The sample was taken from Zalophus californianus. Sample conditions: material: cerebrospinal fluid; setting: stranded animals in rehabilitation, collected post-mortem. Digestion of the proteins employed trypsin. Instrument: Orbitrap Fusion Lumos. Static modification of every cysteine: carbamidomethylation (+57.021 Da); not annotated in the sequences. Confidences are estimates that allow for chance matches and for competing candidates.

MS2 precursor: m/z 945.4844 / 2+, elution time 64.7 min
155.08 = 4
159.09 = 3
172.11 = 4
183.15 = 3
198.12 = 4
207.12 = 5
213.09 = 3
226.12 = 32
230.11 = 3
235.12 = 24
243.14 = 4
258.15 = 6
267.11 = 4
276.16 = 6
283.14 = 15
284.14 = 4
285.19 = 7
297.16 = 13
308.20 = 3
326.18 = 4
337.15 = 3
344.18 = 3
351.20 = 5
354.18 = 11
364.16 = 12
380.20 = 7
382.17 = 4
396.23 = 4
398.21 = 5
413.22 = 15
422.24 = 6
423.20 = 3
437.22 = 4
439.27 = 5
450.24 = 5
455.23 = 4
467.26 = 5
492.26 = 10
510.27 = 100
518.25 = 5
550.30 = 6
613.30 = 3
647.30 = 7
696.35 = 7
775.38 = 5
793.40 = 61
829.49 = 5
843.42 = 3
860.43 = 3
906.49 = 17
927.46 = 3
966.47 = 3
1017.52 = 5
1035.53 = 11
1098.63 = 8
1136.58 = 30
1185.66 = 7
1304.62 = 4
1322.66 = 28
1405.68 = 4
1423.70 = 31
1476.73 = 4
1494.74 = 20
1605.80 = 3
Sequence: LGPQATWTELPWPHEK
Confidence in the match: 0.99
Other possibilities: n/a
Modified residues: none; Formula: C89H128N22O24; Precursor error: +3.7 ppm; Cleavages seen: 12 of 15; Species: Zalophus californianus; Measured neutral mass: 1888.954 Da
Peak identities:
int GP	155.08
W immonium	159.09
int PQ-CO	198.12
int PH-CO	207.12
int PQ	226.12
int PH	235.12
y2-H2O+	258.15
int HE	267.11
y2+	276.16
int GPQ	283.14
int PW	284.14
int PQA	297.16
int TEL	344.18
int GPQA	354.18
int PHE	364.16
b4+	396.23
int PQAT	398.21
y3+	413.22
a5+	439.27
b5-NH3+	450.24
b5+	467.26
y4-H2O+	492.26
y4+	510.27
int PWPH	518.25
b6-H2O+	550.30
int PWPHE	647.30
y5+	696.35
y6-H2O+	775.38
y6+	793.40
y14++	860.43
y7+	906.49
b9-H2O+	966.47
y8-H2O+	1017.52
y8+	1035.53
y9+	1136.58
y10+	1322.66
y11-H2O+	1405.68
y11+	1423.70
y12-H2O+	1476.73
y12+	1494.74